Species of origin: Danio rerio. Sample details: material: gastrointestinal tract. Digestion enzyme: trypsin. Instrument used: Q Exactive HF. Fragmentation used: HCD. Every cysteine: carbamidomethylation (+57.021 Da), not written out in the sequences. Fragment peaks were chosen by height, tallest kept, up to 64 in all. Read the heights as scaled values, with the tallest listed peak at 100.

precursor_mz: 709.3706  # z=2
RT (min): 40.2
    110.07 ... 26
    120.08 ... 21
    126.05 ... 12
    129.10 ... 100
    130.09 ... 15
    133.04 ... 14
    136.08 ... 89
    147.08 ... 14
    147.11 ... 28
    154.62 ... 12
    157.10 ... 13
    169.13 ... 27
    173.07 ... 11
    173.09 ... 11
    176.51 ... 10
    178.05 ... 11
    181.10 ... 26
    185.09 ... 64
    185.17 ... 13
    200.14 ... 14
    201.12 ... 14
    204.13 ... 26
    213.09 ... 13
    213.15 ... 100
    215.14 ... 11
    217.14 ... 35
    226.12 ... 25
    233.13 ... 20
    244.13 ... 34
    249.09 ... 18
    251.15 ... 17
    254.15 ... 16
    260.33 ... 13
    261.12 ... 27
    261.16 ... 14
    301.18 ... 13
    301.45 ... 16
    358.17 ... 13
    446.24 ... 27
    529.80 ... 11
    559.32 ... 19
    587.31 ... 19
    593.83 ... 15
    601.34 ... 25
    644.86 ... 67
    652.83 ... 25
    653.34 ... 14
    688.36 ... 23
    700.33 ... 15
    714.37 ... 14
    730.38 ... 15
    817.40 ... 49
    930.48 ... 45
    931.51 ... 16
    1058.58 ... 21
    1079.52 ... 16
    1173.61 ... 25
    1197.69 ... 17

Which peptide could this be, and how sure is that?
LMDKLEEIANNK (prob. 99%)

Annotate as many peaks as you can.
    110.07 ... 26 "unknown"
    120.08 ... 21 "unknown"
    126.05 ... 12 "unknown"
    129.10 ... 100 "y(1)-H2O"
    130.09 ... 15 "y(1)-NH3"
    133.04 ... 14 "unknown"
    136.08 ... 89 "unknown"
    147.08 ... 14 "unknown"
    147.11 ... 28 "y(1)"
    154.62 ... 12 "unknown"
    157.10 ... 13 "unknown"
    169.13 ... 27 "unknown"
    173.07 ... 11 "unknown"
    173.09 ... 11 "unknown"
    176.51 ... 10 "unknown"
    178.05 ... 11 "unknown"
    181.10 ... 26 "unknown"
    185.09 ... 64 "unknown"
    185.17 ... 13 "unknown"
    200.14 ... 14 "unknown"
    201.12 ... 14 "unknown"
    204.13 ... 26 "unknown"
    213.09 ... 13 "unknown"
    213.15 ... 100 "unknown"
    215.14 ... 11 "unknown"
    217.14 ... 35 "a(2)"
    226.12 ... 25 "unknown"
    233.13 ... 20 "unknown"
    244.13 ... 34 "y(2)-NH3"
    249.09 ... 18 "unknown"
    251.15 ... 17 "unknown"
    254.15 ... 16 "unknown"
    260.33 ... 13 "unknown"
    261.12 ... 27 "unknown"
    261.16 ... 14 "y(2)"
    301.18 ... 13 "unknown"
    301.45 ... 16 "unknown"
    358.17 ... 13 "y(3)-NH3"
    446.24 ... 27 "y(4)"
    529.80 ... 11 "y(9)(2+)"
    559.32 ... 19 "y(5)"
    587.31 ... 19 "y(10)(2+)"
    593.83 ... 15 "unknown"
    601.34 ... 25 "b(5)"
    644.86 ... 67 "unknown"
    652.83 ... 25 "y(11)(2+)"
    653.34 ... 14 "unknown"
    688.36 ... 23 "y(6)"
    700.33 ... 15 "unknown"
    714.37 ... 14 "unknown"
    730.38 ... 15 "b(6)"
    817.40 ... 49 "y(7)"
    930.48 ... 45 "y(8)"
    931.51 ... 16 "unknown"
    1058.58 ... 21 "y(9)"
    1079.52 ... 16 "unknown"
    1173.61 ... 25 "y(10)"
    1197.69 ... 17 "unknown"

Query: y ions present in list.
y1, y2, y4, y5, y6, y7, y8, y9, y10 and y11.